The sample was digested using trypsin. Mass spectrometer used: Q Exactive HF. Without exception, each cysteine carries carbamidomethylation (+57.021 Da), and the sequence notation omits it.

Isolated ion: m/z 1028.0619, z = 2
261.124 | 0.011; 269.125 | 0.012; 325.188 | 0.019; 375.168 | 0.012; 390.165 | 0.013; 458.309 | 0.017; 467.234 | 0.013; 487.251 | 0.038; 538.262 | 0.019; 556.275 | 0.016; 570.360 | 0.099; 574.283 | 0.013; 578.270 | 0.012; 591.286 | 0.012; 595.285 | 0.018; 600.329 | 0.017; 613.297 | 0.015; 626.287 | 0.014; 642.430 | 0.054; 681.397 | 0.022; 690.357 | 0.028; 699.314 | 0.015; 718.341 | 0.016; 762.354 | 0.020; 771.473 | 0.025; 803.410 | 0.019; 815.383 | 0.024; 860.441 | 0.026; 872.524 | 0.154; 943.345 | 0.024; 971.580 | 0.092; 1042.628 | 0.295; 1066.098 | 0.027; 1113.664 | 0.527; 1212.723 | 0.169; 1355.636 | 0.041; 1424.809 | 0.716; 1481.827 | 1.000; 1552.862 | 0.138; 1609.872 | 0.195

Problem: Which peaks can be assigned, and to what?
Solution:
y4+	458.309
y6+ +AI	642.430
y7+ +E	771.473
y8+ +T	872.524
y9+ +V	971.580
y10+ +A	1042.628
y11+ +A	1113.664
y12+ +V	1212.723
y14+ +PD	1424.809
y15+ +G	1481.827
y16+ +A	1552.862
y17+ +G	1609.872
b7+	574.283
b7-H2O+	556.275
b8-H2O+	613.297

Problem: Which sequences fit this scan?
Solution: STLGSGAGPDVAAVTEAIAIVR
Assignment confidence: 0.99
Not ruled out: none

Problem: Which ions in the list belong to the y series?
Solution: y4, y6, y7, y8, y9, y10, y11, y12, y14, y15, y16 and y17.

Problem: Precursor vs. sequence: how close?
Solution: We calculate m/z 1028.0577, so the error is +4.1 ppm.

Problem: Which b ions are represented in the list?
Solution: b7.

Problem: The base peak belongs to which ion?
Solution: The peak at m/z 1481.827 is y15+: the last 15 residues (GPDVAAVTEAIAIVR), charge 1+.